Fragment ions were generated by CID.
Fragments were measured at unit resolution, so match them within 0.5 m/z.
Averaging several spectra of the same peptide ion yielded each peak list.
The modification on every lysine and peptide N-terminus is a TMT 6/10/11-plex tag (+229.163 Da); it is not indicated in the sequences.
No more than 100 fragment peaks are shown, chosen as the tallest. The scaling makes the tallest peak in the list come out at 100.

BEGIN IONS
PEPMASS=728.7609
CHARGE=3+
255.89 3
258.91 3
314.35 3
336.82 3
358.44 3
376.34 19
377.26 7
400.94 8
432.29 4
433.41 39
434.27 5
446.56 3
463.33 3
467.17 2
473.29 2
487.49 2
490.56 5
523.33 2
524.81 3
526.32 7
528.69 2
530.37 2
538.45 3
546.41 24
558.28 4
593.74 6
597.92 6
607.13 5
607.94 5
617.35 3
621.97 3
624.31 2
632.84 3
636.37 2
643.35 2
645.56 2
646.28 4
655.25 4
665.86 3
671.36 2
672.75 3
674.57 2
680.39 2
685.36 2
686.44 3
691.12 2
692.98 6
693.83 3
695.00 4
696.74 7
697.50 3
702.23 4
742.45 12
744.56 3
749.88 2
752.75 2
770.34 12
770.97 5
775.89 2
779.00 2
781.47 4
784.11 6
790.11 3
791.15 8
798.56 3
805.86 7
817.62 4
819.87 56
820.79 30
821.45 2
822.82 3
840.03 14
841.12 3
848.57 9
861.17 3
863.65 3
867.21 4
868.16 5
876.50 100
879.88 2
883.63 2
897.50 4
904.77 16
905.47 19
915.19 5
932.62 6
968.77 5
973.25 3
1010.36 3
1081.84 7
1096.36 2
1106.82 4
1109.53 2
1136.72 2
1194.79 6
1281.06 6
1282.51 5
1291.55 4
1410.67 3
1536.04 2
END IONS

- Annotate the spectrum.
  376.34: y1, 377.26: y1 iso1, 433.41: y2, 434.27: y2 iso1, 546.41: y3, 597.92: b8++, 643.35: b3, 645.56: y4, 742.45: b4, 770.34: b11++, 819.87: b12++, 876.50: b13++, 905.47: b14++, 1194.79: b8

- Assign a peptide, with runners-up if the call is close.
  VWQVPEILSEEVLGK - 0.99

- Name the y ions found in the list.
  y1, y2, y3 and y4.

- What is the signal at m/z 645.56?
  The peak at m/z 645.56 comes from y4, that is, the last 4 residues (VLGK), charge 1+.

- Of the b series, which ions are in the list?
  b3, b4, b8, b11, b12, b13 and b14.